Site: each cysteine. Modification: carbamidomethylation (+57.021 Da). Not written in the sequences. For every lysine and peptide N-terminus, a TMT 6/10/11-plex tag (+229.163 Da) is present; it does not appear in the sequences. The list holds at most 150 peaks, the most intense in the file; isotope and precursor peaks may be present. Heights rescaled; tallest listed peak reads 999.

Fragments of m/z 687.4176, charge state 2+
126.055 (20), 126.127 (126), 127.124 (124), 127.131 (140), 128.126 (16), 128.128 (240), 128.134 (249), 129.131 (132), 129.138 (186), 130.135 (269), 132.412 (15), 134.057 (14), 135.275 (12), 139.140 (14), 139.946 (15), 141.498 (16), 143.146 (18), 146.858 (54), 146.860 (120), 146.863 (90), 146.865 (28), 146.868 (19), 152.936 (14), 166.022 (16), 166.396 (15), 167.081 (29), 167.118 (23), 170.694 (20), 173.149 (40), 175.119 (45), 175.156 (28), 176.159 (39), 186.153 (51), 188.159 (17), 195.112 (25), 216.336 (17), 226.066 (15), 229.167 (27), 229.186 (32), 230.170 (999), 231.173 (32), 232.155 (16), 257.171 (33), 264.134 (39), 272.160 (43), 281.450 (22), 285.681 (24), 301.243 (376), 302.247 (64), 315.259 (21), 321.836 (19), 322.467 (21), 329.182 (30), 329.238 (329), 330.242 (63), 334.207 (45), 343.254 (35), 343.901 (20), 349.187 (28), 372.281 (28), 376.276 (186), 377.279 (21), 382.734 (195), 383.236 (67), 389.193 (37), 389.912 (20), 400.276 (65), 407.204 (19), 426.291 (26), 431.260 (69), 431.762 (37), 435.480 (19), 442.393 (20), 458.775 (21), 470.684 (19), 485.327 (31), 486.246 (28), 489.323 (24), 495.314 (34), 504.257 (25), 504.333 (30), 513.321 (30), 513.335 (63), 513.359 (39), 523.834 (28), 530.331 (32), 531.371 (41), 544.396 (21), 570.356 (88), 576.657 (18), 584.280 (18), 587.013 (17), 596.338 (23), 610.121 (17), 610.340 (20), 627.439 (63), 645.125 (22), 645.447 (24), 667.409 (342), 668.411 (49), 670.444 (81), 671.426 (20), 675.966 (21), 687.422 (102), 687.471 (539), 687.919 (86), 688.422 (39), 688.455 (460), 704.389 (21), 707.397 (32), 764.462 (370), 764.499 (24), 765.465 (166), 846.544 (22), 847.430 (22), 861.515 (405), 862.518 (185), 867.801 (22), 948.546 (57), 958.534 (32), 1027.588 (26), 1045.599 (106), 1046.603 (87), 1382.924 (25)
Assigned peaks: y1 (376.276), y2 (513.335), y3 (570.356), y4 (667.409), y4²⁺ (334.207), y5 (764.462), y5²⁺ (382.734), y6²⁺ (431.260), y7 (948.546), y8 (1045.599), b1 (329.238), b2 (426.291), b3 (513.321), y8-H2O (1027.588), b3-H2O (495.314), a1 (301.243), a3 (485.327), parent²⁺ (687.422), int PP-CO (167.118), int PP (195.112), int PPPG (349.187), int PPGH (389.193), int PPPGH (486.246), cleaved tag (230.170), reporter (126.127), reporter (127.124), reporter (127.131), reporter (128.126), reporter (128.128), reporter (128.134), reporter (129.131), reporter (129.138), reporter (130.135), cleaved tag isotope (231.173), a1 isotope (302.247), b1 isotope (330.242), y1 isotope (377.279), y5²⁺ isotope (383.236), y6²⁺ isotope (431.762), y4 isotope (668.411), parent²⁺ isotope (687.919), parent²⁺ 2nd isotope (688.422), y5 isotope (765.465), y8 isotope (1046.603)
Peptide: VPSPPPGHK (prob. 99%)
Calculated monoisotopic mass: 1372.8233 Da; Share of listed intensity explained: 61%; Backbone bonds with an ion: 8 of 8

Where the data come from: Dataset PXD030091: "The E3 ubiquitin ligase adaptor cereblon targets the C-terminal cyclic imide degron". Organisms in this study: Homo sapiens and Bos taurus. Sample details: strain: MM.1S; material: cells. The peptides result from digestion with trypsin. The peptide ions were fragmented by HCD; the mass spectrometer was Orbitrap Fusion Lumos.